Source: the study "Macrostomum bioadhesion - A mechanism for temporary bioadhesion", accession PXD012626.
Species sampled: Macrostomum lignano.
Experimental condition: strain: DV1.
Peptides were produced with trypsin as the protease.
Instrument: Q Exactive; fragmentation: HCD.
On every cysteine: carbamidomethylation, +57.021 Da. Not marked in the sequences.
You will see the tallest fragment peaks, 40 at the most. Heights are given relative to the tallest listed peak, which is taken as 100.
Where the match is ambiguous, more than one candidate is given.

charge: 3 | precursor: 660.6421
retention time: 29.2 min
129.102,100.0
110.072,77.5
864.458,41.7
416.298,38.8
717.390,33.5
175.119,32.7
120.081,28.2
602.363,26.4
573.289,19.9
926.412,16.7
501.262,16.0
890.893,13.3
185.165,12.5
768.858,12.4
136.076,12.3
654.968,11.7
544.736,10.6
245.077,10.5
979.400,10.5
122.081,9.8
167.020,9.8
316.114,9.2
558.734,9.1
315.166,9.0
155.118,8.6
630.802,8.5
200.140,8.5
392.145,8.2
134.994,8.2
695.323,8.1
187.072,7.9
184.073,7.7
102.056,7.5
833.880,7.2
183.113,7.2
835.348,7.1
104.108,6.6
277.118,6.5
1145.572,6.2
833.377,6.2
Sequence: KADEFEDSGHFDADKIR
Conf.: 0.99
Alternatives: none
Formula: C85H126N24O31
Theoretical neutral mass: 1978.9021 Da
Explained intensity: 73%
Bond coverage: 13 of 16
Neutral mass: 1978.904 Da
Fragment ions: y1 = 175.119, y3 = 416.298, y5 = 602.363, y6 = 717.390, y7 = 864.458, y8²⁺ = 501.262, y10 = 1145.572, y10²⁺ = 573.289, y11²⁺ = 630.802, y12²⁺ = 695.323, y13²⁺ = 768.858, y14²⁺ = 833.377, y15²⁺ = 890.893, y16²⁺ = 926.412, b2 = 200.140, b3 = 315.166, b7 = 835.348, b9 = 979.400, b10²⁺ = 558.734, b2-NH3 = 183.113, prec-NH3³⁺ = 654.968, internal-AD = 187.072, internal-DE = 245.077, internal-EF = 277.118, internal-ADE = 316.114, internal-DEF = 392.145, immonium E = 102.056, immonium H = 110.072, immonium F = 120.081, y14²⁺ M+1 = 833.880